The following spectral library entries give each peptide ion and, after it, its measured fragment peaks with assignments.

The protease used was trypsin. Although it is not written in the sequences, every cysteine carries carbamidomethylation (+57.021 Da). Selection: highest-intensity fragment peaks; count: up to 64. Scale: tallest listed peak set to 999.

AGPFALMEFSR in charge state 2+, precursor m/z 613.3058
101.071 (45) = a2
110.071 (135)
115.087 (26)
120.081 (302) = imm F
127.086 (51) = GP-CO internal
129.066 (24) = b2
129.102 (136)
130.065 (24)
130.086 (69)
136.076 (121)
146.096 (52)
147.112 (80)
153.102 (70)
155.081 (104) = GP internal
159.091 (117)
175.119 (209) = y1
183.112 (23)
183.149 (28)
185.128 (47) = AL internal
187.071 (46)
197.128 (46)
199.180 (64)
201.106 (22)
201.123 (77)
211.144 (25)
217.133 (600) = PF-CO internal
226.119 (122) = b3
229.118 (41)
231.113 (33)
235.108 (26) = FS internal
245.128 (266) = PF internal
259.180 (59)
261.089 (49) = ME internal
261.158 (22)
262.153 (67) = y2
274.154 (71)
287.174 (55)
302.149 (85) = GPF internal
303.325 (31)
316.165 (246) = PFA internal
328.165 (41)
345.191 (160) = a4
371.207 (60)
373.186 (95) = b4
374.173 (24) = LME internal
392.192 (56) = y3-NH3
399.201 (23)
401.254 (25)
409.219 (126) = y3
416.229 (92) = a5
429.249 (25) = PFAL internal
444.222 (89) = b5
486.269 (22)
538.261 (221) = y4
549.274 (68) = y9++
652.275 (21) = y5-NH3
669.301 (680) = y5
782.385 (842) = y6
834.453 (21)
836.395 (21) = y7-NH3
853.422 (999) = y7
938.456 (56)
1000.492 (479) = y8
1097.544 (41) = y9
Estimated probability: 0.99

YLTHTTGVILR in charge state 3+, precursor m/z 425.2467
110.071 (195) = imm H
119.049 (63)
120.081 (56)
127.086 (39)
129.102 (62)
136.075 (999) = imm Y
141.102 (81)
143.118 (88)
147.044 (52)
147.112 (47)
167.092 (44)
169.097 (45)
169.133 (62)
175.119 (221) = y1
185.164 (54)
186.123 (236)
195.087 (116)
201.123 (375)
214.118 (40)
215.344 (69)
221.103 (40) = TH-H2O internal
233.131 (85)
235.144 (204)
239.113 (245) = TH internal
245.128 (37)
249.159 (205) = a2
263.138 (83)
271.175 (55) = y2-NH3
284.171 (36)
288.202 (151) = y2
311.164 (98)
318.681 (71)
341.193 (74)
356.214 (37)
377.203 (47)
387.270 (35)
392.740 (77)
401.286 (168) = y3
427.265 (105)
439.763 (198) = y8-H2O++
448.767 (88) = y8++
458.307 (68)
490.286 (108) = y9-H2O++
499.292 (40) = y9++
511.297 (45)
516.311 (34)
524.270 (44)
524.318 (49)
539.302 (85)
557.375 (152) = y5
587.349 (71)
588.353 (135)
621.323 (200)
636.356 (171)
658.422 (200) = y6
665.326 (41)
679.375 (118)
683.346 (142)
701.437 (33)
711.421 (114)
741.464 (48) = y7-H2O
759.469 (314) = y7
796.428 (119)
896.534 (44) = y8
Estimated probability: 0.85
Lower-ranked matches: YITHTTGVILR (0.10)